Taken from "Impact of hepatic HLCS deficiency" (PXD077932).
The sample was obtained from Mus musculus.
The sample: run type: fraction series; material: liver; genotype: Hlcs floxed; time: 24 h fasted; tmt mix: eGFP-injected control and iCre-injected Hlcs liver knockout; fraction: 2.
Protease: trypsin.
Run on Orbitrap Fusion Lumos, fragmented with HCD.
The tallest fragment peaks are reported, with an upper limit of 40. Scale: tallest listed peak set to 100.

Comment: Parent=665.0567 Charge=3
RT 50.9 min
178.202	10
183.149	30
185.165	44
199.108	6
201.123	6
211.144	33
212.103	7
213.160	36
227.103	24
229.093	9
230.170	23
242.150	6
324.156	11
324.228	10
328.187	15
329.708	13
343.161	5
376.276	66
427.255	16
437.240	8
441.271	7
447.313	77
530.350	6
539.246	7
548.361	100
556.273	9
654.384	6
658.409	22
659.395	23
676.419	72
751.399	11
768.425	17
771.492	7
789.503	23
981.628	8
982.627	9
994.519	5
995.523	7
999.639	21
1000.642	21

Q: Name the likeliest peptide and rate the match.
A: VLVDINNPEPLIQTAK[+229.1629]
Conf.: secure, 99%

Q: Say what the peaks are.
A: 183.149 -> internal PL-28, 185.165 -> a2, 199.108 -> internal PE-28, 211.144 -> internal PL, 212.103 -> internal NP, 213.160 -> b2, 227.103 -> internal PE, 229.093 -> internal NN, 230.170 -> whole tag, 242.150 -> internal IQ, 324.156 -> internal PEP, 324.228 -> internal PLI, 328.187 -> internal LVD, 329.708 -> y4-18^2, 343.161 -> internal DIN, 376.276 -> y1, 427.255 -> b4, 437.240 -> internal PEPL, 441.271 -> internal LVDI, 447.313 -> y2, 530.350 -> y3-18, 548.361 -> y3, 654.384 -> b6, 658.409 -> y4-18, 659.395 -> y4-17, 676.419 -> y4, 751.399 -> b7-17, 768.425 -> b7, 771.492 -> y5-18, 789.503 -> y5, 981.628 -> y7-18, 982.627 -> y7-18+i, 994.519 -> b9, 999.639 -> y7, 1000.642 -> y7+i

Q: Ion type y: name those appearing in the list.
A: y1, y2, y3, y4, y5 and y7.

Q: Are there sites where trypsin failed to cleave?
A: None were missed.